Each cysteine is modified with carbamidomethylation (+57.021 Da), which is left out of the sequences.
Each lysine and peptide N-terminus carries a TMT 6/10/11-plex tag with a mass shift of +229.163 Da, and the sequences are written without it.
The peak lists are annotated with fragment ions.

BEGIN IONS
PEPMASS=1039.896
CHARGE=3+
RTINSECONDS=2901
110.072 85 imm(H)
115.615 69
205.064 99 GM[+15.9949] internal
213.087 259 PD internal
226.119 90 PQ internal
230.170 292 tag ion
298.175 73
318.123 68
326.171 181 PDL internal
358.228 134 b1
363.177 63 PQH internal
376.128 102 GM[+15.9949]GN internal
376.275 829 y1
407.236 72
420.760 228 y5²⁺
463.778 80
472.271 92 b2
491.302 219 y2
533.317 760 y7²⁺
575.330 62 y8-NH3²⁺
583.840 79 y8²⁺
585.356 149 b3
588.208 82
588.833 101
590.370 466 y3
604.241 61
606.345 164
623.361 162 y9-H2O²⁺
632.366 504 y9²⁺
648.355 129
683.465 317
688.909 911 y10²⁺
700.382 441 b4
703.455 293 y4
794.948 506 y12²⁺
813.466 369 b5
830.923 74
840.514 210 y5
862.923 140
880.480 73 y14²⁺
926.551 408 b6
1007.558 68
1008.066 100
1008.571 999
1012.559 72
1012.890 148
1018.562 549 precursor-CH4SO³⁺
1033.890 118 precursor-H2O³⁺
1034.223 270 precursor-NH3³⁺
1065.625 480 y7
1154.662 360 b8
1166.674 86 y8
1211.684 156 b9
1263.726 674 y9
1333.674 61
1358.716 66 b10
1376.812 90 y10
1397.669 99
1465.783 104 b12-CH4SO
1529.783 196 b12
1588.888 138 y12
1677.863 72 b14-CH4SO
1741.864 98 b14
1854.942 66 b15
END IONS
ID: QNIDIIDLGM[+15.9949]GNPDLPTPQHIVDK
P(correct): 99%
Molecular formula: C131[13C]8H227N33[15N]2O43S | Calculated monoisotopic mass: 3116.6582 Da | Cleavages seen: 19 of 23 | Measured neutral mass: 3116.666 Da

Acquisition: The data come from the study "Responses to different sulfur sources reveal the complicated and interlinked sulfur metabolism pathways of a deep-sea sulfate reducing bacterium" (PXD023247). Sample origin: Oceanidesulfovibrio marinus. Sample details: run type: fraction series; strain: CS1; material: cells. Digestion protease: trypsin. The peptide ions were fragmented by HCD; the mass spectrometer was Q Exactive Plus.